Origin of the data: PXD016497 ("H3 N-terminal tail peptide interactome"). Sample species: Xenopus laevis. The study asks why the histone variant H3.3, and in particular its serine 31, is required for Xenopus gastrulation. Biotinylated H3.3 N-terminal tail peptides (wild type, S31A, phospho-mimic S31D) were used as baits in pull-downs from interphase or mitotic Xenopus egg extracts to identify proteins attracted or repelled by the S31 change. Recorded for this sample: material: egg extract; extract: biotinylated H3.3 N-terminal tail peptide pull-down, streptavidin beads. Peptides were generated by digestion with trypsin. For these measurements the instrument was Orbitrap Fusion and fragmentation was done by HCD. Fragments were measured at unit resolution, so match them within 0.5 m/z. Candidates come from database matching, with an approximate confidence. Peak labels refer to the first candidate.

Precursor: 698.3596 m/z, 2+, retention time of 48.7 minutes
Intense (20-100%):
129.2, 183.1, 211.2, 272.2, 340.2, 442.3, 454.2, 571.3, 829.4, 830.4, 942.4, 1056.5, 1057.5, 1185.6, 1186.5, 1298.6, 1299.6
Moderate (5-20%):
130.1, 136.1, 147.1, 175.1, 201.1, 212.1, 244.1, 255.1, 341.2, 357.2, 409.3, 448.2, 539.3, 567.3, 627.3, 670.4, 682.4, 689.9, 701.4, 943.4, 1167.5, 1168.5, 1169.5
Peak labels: 175.1 y1 +R | 272.2 y2 +P | 442.3 y4 +GL | 571.3 y5 +E | 829.4 y7 +EE | 942.4 y8 +L | 1056.5 y9 +N | 1185.6 y10 +E | 1298.6 y11 +L | 211.2 b2 +PL | 340.2 b3 +E | 454.2 b4 +N | 567.3 b5 +L | 255.1 y2-NH3 | 682.4 y6-H2O | 1167.5 y10-H2O | 1168.5 y10-NH3 | 183.1 a2 | 539.3 a5 | 830.4 y7 isotope | 943.4 y8 isotope | 1057.5 y9 isotope | 1169.5 y10-NH3 isotope | 1186.5 y10 isotope | 1299.6 y11 isotope
Possible identities:
* PLENLEEEGLPR, near certain
Modified residues: none | Chemical formula: C60H98N16O22 | Theoretical neutral mass: 1394.7042 Da | Precursor error: +0.3 ppm | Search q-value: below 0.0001 | Measured neutral mass: 1394.705 Da | Order taken from the database: G9-L10